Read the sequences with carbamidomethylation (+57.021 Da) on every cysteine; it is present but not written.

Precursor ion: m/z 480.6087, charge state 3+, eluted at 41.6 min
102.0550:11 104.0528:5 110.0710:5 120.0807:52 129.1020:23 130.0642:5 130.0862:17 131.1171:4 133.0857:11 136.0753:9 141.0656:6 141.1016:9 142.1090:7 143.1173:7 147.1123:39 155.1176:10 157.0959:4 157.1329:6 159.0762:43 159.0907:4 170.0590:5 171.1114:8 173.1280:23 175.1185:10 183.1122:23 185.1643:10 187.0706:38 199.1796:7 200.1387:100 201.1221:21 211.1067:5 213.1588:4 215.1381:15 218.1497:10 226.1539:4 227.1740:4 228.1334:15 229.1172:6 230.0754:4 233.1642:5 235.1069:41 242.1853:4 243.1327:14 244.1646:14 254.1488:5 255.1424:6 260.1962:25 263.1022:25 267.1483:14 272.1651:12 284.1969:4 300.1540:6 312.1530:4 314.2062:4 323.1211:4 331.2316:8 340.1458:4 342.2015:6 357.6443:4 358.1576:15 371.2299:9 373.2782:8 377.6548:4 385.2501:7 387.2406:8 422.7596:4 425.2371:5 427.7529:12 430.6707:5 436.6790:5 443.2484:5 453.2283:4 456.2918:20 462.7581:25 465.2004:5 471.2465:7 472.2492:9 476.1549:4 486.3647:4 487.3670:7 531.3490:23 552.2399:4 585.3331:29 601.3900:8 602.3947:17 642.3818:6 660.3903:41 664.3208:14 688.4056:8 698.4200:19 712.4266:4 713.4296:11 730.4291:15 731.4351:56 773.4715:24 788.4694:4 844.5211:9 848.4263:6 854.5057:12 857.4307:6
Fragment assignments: {"y1": 147.1123, "y2": 244.1646, "y7": 857.4307, "b2": 201.1221, "b3": 272.1651, "b4": 371.2299, "b7": 712.4266, "y1-H2O": 129.1020, "y1-NH3": 130.0862, "y2-H2O": 226.1539, "b2-H2O": 183.1122, "b3-H2O": 254.1488, "a2": 173.1280, "Imm-E": 102.0550}
Candidate: SIAVLVEEQNLPK [90%]
Modified residues: none | Chemical formula: C64H110N16O21 | Precursor mass error: +0.8 ppm | Matched intensity: 16% | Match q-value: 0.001 | Source protein: Mevalonate kinase (At5g27450, P46086) | Protein positions: 95-107 | Organism: Arabidopsis thaliana | Neutral mass: 1438.804 Da | Order taken from the database: S1-I2, L5-V6, E8-L11

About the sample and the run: The sample was obtained from Arabidopsis thaliana. The sample: material: anthers; time: flower stage 12-15; genotype: QQS overexpression (35S:QQS-Flag); extract: anti-FLAG immunoprecipitation. Proteins were cut into peptides with trypsin. Fragmentation: HCD; instrument: LTQ.